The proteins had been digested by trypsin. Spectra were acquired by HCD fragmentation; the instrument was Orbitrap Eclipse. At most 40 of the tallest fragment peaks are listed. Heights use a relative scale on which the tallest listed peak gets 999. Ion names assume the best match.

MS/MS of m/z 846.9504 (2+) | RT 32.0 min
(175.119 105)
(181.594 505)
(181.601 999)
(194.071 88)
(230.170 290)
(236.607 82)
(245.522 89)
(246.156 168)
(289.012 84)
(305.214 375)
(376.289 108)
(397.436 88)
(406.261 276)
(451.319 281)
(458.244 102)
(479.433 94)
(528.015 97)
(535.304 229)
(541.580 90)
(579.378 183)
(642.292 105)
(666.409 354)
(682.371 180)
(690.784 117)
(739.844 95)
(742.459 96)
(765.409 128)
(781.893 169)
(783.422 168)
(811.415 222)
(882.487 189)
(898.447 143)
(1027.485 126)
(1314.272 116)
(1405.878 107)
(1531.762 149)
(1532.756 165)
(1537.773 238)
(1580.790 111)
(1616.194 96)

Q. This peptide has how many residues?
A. It has 9 residues.

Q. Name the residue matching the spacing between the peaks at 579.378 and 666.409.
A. Gap of 87.031 observed, consistent with residue mass 87.032 for serine (S).

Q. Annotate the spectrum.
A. 451.319 = y1; 579.378 = y2; 666.409 = y3; 882.487 = y5; 406.261 = b1; 535.304 = b2; 682.371 = b3; 811.415 = b4; 898.447 = b5; 1027.485 = b6; 783.422 = a4; 305.214 = tag ion

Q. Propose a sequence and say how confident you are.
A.
  [TMTpro]-TEFESESQK[TMTpro] (confidence 99%)

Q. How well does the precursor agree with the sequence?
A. Error in ppm: 0.0 (calculated m/z 846.9504).

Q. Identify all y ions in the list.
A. y1, y2, y3 and y5.

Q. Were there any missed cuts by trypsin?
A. There are none.